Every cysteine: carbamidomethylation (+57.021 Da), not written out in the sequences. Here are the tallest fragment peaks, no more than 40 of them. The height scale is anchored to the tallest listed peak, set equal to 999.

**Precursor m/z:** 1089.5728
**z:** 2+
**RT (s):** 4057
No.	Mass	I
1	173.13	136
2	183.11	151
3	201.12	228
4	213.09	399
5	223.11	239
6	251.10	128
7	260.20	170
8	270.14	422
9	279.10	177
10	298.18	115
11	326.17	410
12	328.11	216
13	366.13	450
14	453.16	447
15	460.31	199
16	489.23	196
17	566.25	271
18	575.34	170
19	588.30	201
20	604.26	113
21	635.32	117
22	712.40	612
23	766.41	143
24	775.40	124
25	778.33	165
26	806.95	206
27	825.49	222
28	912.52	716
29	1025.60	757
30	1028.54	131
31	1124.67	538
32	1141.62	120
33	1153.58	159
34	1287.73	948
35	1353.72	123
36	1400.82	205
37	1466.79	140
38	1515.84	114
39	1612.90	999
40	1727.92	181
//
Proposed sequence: ISSYDPDIYVLSIHDSIIK
Confidence: high
Other possibilities: none in contention
Chemical formula: C100H156N22O32
Calculated monoisotopic mass: 2177.1256 Da
Bonds covered: 14 of 18
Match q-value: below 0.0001
Source protein: Protein Obscurin (Obsc, A8DYP0)
Residues: 3115-3133
Protein's organism: Drosophila melanogaster
Observed mass: 2177.131 Da
Residues whose order the peaks leave open: I1-S2, S3-Y4, S16-I17, I18-K19
Peak annotations:
* 260.20 = y2
* 460.31 = y4
* 575.34 = y5
* 712.40 = y6
* 825.49 = y7
* 912.52 = y8
* 1025.60 = y9
* 1124.67 = y10
* 1287.73 = y11
* 1400.82 = y12
* 1515.84 = y13
* 1612.90 = y14
* 806.95 = y14(2+)
* 1727.92 = y15
* 201.12 = b2
* 566.25 = b5
* 778.33 = b7
* 183.11 = b2-H2O
* 270.14 = b3-H2O
* 173.13 = a2
* 213.09 = int DP
* 223.11 = int SY-CO
* 251.10 = int SY
* 279.10 = int YD
* 326.17 = int PDI
* 328.11 = int DPD
* 366.13 = int SYD
* 489.23 = int PDIY
* 588.30 = int PDIYV

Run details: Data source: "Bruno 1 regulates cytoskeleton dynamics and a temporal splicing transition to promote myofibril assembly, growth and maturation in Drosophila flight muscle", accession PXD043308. This one is from Drosophila melanogaster. Sample conditions: material: flight muscle. Peptides were generated by digestion with trypsin. The spectra come from Q Exactive HF, and fragmentation was by HCD.